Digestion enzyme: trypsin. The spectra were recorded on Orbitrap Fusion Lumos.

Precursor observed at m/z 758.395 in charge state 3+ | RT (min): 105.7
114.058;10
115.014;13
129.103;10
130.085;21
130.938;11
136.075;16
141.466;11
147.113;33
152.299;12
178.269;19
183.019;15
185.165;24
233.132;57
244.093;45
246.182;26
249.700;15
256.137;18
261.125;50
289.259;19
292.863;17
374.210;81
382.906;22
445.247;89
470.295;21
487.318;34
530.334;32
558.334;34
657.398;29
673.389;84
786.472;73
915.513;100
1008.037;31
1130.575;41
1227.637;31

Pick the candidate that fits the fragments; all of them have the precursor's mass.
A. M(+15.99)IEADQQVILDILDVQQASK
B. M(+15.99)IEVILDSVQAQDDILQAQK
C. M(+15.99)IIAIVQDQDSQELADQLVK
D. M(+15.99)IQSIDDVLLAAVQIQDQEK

C, i.e. M(+15.99)IIAIVQDQDSQELADQLVK. b and y ions matched: 2 for A, 2 for B, 11 for C and 2 for D.

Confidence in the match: 0.99
Peak assignments: 129.103 y(1)-H2O; 130.085 y(1)-NH3; 147.113 y(1); 233.132 a(2); 244.093 internal QD; 246.182 y(2); 261.125 b(2); 374.210 b(3); 445.247 b(4); 470.295 y(4)-NH3; 487.318 y(4); 530.334 a(5); 558.334 b(5); 657.398 b(6); 673.389 y(6); 786.472 y(7); 915.513 y(8); 1227.637 y(11)-H2O